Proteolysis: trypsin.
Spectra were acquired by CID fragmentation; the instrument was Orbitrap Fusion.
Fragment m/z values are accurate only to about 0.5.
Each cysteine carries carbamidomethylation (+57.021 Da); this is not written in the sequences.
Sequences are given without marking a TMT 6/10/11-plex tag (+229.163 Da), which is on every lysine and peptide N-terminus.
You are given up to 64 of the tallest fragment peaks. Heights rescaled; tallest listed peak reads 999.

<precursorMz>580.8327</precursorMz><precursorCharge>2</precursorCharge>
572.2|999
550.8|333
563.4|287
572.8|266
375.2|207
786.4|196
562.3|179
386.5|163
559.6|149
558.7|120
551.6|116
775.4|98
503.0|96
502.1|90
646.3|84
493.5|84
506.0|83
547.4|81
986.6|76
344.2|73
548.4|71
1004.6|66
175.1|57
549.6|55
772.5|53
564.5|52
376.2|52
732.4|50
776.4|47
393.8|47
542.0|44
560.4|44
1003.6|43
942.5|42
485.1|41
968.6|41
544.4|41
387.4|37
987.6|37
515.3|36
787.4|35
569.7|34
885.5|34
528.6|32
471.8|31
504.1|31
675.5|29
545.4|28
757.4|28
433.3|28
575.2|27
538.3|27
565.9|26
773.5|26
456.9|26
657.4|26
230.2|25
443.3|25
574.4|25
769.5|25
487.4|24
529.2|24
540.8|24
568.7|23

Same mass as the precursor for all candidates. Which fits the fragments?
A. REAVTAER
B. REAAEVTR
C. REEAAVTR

B = REAAEVTR.

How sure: 0.99
Peaks accounted for: 175.1 [y1] | 375.2 [y3] | 575.2 [y5] | 646.3 [y6] | 775.4 [y7] | 515.3 [b2] | 657.4 [b4] | 786.4 [b5] | 885.5 [b6] | 986.6 [b7] | 757.4 [y7-H2O] | 769.5 [b5-NH3] | 968.6 [b7-H2O] | 572.2 [precursor-H2O++] | 376.2 [y3 13C] | 776.4 [y7 13C] | 787.4 [b5 13C] | 987.6 [b7 13C]